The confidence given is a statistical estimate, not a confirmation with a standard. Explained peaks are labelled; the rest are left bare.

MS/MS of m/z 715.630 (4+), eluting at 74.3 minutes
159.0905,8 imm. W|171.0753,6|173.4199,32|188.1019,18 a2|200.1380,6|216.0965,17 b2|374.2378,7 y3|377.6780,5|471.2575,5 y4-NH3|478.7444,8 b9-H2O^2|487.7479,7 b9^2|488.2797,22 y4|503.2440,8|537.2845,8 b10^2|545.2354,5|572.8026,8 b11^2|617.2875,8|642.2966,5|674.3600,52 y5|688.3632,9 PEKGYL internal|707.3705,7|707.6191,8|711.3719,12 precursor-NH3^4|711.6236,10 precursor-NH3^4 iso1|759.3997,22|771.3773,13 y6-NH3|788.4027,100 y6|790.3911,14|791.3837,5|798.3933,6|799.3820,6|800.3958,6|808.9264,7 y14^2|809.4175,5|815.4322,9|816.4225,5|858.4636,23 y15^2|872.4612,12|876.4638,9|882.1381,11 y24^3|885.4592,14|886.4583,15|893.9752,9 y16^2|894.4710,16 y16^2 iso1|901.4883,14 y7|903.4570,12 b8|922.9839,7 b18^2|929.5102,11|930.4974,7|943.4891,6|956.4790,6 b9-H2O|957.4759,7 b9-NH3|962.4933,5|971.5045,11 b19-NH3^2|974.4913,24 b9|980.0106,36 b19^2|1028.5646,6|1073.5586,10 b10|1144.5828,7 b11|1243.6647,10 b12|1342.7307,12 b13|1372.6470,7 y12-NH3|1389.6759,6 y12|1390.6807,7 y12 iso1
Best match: NTPEKGYLAVAVVKTSDANINWNNLK
Chance of being right: 99%
Monoisotopic mass: 2858.4927 Da
Explained intensity: 68%
Bond coverage: 14 of 25
Organism: Bos taurus
Measured neutral mass: 2858.491 Da
Order taken from the database: N1-T2, P3-L8, T15-A18, N24-K26

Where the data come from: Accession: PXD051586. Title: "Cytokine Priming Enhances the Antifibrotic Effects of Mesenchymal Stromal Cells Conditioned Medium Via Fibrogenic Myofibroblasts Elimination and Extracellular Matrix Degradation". Organism(s): Homo sapiens. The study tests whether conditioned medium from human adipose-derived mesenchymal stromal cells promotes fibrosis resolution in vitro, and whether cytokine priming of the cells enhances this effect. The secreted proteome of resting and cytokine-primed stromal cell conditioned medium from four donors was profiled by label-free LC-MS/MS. Conditions of this sample: strain: adipose-derived mesenchymal stromal cells; material: conditioned medium; treatment: none (resting); extract: proteins retained on 3 kDa filter. The digestion used trypsin. Instrument: Orbitrap Fusion.